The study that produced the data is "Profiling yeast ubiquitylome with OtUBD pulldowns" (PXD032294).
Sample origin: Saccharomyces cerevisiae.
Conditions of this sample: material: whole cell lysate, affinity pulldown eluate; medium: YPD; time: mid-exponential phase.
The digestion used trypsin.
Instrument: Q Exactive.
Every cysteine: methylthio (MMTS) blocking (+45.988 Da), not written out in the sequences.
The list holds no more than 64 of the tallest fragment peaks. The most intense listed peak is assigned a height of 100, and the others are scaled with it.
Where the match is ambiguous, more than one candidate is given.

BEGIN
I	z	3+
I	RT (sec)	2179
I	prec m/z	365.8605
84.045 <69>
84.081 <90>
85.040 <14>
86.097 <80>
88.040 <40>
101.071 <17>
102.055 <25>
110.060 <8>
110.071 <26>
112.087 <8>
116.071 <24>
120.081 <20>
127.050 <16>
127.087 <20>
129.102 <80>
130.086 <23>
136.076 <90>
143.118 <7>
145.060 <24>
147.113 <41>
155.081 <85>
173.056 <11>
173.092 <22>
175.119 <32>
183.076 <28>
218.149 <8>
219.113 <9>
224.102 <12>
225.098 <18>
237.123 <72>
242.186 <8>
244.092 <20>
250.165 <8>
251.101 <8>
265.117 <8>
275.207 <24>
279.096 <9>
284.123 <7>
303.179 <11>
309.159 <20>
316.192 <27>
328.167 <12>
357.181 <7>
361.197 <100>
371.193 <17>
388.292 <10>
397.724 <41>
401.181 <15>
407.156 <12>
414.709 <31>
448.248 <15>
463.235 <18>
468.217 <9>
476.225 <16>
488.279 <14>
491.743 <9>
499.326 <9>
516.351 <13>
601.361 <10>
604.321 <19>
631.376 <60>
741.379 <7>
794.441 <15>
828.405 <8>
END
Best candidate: EATYDQIKK
Probability: 99%
PTMs: none | Calculated mass: 1094.5608 Da | Error: -1.0 ppm | Explained intensity: 52% | Bonds covered: 7 of 8 | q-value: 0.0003 | From protein: Glyceraldehyde-3-phosphate dehydrogenase 1 (TDH1, P00360) | Residues: 250-258 | Taxon: Saccharomyces cerevisiae | Measured neutral mass: 1094.560 Da
Assignments:
84.045 imm(E-18)
84.081 imm(K-17)
86.097 imm(L/I)
88.040 imm(D)
101.071 imm(Q)
102.055 a1
129.102 y1-18
130.086 y1-17
136.076 imm(Y)
147.113 y1
173.092 a2
183.076 b2-18
250.165 y4-17^2
275.207 y2
284.123 b3-18
316.192 y5^2
388.292 y3
397.724 y6^2
407.156 int YDQ
448.248 y7^2
499.326 y4-17
516.351 y4
631.376 y5
794.441 y6